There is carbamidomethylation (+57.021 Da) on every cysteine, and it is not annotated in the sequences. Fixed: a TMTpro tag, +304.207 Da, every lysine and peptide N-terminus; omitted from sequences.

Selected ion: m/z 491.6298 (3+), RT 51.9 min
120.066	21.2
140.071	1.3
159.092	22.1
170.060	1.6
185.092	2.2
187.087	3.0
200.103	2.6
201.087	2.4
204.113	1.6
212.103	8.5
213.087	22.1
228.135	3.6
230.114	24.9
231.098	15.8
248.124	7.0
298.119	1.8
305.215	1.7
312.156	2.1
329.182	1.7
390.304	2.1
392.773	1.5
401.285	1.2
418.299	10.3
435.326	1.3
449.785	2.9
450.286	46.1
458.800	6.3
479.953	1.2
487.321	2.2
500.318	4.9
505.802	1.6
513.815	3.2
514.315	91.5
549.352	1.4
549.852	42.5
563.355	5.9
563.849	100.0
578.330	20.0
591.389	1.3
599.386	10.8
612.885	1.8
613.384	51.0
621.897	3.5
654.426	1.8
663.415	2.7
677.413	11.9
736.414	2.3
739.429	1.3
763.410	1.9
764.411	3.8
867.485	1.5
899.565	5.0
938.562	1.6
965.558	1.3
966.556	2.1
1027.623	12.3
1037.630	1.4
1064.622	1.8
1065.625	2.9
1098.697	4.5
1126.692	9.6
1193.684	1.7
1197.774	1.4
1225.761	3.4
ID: RPLIDQVVQT
Assignment confidence: high
Formula: C59[13C]7H114N16[15N]2O19
Precursor error: -0.5 ppm
Peak annotations:
563.849	b7++
514.315	b6++
613.384	b8++
450.286	b5++
230.114	y2-H2O
120.066	y1
231.098	y2-NH3
1027.623	b6
677.413	b9++
1126.692	b7
248.124	y2
899.565	b5
1098.697	a7
228.135	internal QV
1225.761	b8
654.426	b3-NH3
305.215	intact tag
329.182	y3-H2O
505.802	b6-NH3++
392.773	b4++

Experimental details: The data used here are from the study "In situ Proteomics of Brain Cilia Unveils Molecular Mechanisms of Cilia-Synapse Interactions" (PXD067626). The biological source of the sample is Mus musculus. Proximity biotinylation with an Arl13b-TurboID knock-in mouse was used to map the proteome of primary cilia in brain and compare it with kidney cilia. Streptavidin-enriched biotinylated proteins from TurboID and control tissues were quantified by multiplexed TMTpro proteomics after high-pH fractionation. Sample details: extract: streptavidin-enriched biotinylated proteins; fraction: fraction 7. The proteins had been digested by trypsin. Ions fragmented via HCD.